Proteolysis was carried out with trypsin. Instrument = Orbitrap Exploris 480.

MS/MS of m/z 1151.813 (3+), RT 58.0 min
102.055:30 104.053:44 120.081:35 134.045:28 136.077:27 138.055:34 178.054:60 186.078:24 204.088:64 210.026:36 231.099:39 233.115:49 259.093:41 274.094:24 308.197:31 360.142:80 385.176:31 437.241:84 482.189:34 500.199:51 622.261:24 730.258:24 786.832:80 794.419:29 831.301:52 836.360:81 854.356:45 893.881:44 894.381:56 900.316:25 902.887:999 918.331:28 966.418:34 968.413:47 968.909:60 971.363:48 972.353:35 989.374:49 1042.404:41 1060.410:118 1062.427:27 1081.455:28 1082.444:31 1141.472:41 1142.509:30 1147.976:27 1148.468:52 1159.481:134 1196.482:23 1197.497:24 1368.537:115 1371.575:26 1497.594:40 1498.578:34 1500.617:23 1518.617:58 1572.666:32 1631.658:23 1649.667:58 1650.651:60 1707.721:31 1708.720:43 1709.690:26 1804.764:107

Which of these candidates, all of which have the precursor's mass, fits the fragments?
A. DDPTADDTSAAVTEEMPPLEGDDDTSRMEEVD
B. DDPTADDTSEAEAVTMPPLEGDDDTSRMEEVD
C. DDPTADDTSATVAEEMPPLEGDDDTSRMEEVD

Candidate A.

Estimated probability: 99%
Fragment annotation:
ion	m/z
immonium E	102.055
immonium M	104.053
y1	134.045
int(TE)	231.099
y2	233.115
int(EE)	259.093
int(PPL)	308.197
int(TEE)	360.142
int(DPTA)	385.176
int(PPLE)	437.241
b5-H2O	482.189
b5	500.199
b7	730.258
b8	831.301
y15²⁺	854.356
y16-H2O²⁺	893.881
y16-NH3²⁺	894.381
b9-H2O	900.316
y16²⁺	902.887
b9	918.331
y8	966.418
y17²⁺	968.413
y17²⁺ isotope	968.909
b10-H2O	971.363
b10	989.374
b11-H2O	1042.404
b11	1060.410
y9	1081.455
b12-H2O	1141.472
y20²⁺	1147.976
b12	1159.481
y10	1196.482
y21²⁺	1197.497
y12	1368.537
b14-H2O	1371.575
y13	1497.594
b15-H2O	1500.617
b15	1518.617
b16-H2O	1631.658
b16	1649.667
y15	1707.721
y15 isotope	1708.720
y16	1804.764